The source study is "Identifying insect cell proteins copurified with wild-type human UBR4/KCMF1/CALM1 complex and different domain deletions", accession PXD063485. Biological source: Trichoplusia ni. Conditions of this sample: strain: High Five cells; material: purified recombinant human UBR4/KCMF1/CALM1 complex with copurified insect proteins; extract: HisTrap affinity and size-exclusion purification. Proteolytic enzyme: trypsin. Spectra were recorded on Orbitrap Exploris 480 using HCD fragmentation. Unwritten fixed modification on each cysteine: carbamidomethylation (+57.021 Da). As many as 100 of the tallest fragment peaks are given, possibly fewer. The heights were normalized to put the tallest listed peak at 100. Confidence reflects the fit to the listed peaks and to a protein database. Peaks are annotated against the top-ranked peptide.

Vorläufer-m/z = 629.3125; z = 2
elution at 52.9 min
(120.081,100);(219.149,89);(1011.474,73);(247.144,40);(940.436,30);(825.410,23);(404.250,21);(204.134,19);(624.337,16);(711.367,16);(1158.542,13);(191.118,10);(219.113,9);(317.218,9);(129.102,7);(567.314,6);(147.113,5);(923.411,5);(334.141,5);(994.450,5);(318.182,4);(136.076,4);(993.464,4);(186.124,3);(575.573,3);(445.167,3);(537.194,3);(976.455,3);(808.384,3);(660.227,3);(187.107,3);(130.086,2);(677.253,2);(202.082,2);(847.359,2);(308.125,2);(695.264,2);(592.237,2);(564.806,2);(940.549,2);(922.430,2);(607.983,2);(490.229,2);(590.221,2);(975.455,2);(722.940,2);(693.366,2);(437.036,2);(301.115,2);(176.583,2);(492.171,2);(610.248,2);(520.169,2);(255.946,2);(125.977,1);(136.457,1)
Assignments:
  147.11 y1
  204.13 y2
  317.22 y3
  404.25 y4
  567.31 y5
  624.34 y6
  711.37 y7
  825.41 y8
  940.44 y9
  1011.47 y10
  1158.54 y11
  247.14 b2
  318.18 b3
  129.10 y1-18
  130.09 y1-17
  186.12 y2-18
  187.11 y2-17
  808.38 y8-17
  922.43 y9-18
  923.41 y9-17
  993.46 y10-18
  994.45 y10-17
  219.15 a2
  191.12 FA-28 internal
  202.08 NS internal
  219.11 FA internal
  301.12 ADN internal
  308.13 SGY internal
  334.14 FAD internal
  120.08 immonium F
  136.08 immonium Y
Likeliest peptide: VFADNSGYSLGK
Confidence in the match: good
Precursor error: +5.3 ppm
Matched intensity: 91%
From protein: Protein purity of essence (LOC113494523, A0A7E5VK81)
Measured neutral mass: 1256.610 Da